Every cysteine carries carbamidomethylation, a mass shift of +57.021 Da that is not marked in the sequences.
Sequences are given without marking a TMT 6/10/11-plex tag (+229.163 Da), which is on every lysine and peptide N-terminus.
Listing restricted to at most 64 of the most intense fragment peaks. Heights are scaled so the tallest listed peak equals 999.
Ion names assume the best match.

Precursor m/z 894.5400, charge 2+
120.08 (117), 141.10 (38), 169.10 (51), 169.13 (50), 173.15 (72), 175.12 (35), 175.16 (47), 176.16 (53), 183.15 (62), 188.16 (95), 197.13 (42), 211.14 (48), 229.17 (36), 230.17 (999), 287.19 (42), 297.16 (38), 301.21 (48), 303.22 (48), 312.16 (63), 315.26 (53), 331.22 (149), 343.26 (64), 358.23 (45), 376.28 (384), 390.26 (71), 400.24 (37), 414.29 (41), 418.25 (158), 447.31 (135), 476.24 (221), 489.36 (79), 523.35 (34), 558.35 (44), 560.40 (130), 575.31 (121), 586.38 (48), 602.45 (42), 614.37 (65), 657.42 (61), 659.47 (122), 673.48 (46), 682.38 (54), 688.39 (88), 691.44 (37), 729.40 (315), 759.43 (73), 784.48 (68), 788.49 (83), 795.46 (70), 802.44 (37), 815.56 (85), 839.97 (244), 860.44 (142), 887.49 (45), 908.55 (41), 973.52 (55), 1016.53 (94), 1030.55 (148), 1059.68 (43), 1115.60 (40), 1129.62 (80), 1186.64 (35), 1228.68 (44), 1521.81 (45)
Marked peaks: cleaved tag 230.17, y1 376.28, b2 476.24, y2 489.36, b3 575.31, y3 602.45, y4 673.48, b4 688.39, b5 759.43, b6 887.49, b7 1016.53, b8 1115.60, b9 1186.64
First choice: MDVLAQEVALLK (0.99)
PTMs: only the fixed ones | Formula: C75[13C]8H144N16[15N]2O22S | Calculated mass: 1787.0632 Da | Share of listed intensity explained: 37% | Bond coverage: 10 of 11 | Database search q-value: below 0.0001 | Species: Mus musculus | Observed mass: 1787.065 Da | Order not shown by the fragments: M1-D2

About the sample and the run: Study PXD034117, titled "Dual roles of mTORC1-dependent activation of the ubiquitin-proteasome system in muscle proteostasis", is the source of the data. The sample material stems from Mus musculus. Proteins were digested with trypsin. Data acquired on Q Exactive HF.